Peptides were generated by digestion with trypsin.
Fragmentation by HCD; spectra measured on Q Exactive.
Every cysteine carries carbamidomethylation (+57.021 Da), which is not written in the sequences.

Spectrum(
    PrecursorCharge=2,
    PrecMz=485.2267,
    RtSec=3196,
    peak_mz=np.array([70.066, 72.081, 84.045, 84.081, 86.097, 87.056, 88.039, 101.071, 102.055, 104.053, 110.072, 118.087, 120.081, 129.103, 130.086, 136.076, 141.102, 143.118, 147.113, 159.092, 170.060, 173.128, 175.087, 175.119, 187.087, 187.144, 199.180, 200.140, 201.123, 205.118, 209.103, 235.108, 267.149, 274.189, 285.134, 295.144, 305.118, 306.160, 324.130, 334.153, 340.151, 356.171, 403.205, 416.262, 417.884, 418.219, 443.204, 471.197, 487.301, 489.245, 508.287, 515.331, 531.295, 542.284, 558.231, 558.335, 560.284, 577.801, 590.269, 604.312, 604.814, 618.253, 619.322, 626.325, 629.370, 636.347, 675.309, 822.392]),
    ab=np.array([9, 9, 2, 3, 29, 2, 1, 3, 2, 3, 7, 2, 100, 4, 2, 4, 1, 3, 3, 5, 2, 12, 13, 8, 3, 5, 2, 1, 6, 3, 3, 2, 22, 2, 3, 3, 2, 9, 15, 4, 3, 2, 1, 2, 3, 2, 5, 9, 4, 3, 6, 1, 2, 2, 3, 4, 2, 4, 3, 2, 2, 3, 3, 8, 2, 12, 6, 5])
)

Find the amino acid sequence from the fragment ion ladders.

Precursor record: m/z 485.2267 | charge 2+ | neutral mass 968.439 Da.

The y series goes from the C-terminus, and its starting value is water plus a proton (19.018):
y1 118.087: +99.069 = V
y2 205.118: +87.031 = S
y4 489.245: +284.127 = a gap, perhaps F + H
y5 560.284: +71.039 = A
y6 675.309: +115.025 = D
How far from the last y ion to MH+? 294.14 = a mass that would fit F + F

Together the steps give <294.14>DA<284.127>SV, with each open stretch written as its mass.

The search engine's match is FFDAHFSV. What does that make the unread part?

FF accounts for the 294.14 gap (calc. 294.137).
HF accounts for the 284.127 gap (calc. 284.127).
The whole peptide comes to 968.439 Da, against 968.439 measured.

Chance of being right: 99%
Peak assignments:
| m/z | ion |
|---|---|
| 72.081 | immonium V |
| 88.039 | immonium D |
| 110.072 | immonium H |
| 118.087 | y(1) |
| 120.081 | immonium F |
| 205.118 | y(2) |
| 267.149 | a(2) |
| 295.144 | b(2) |
| 324.130 | internal-DAH |
| 356.171 | internal-AHF |
| 443.204 | internal-AHFS |
| 471.197 | internal-FDAH |
| 489.245 | y(4) |
| 560.284 | y(5) |
| 675.309 | y(6) |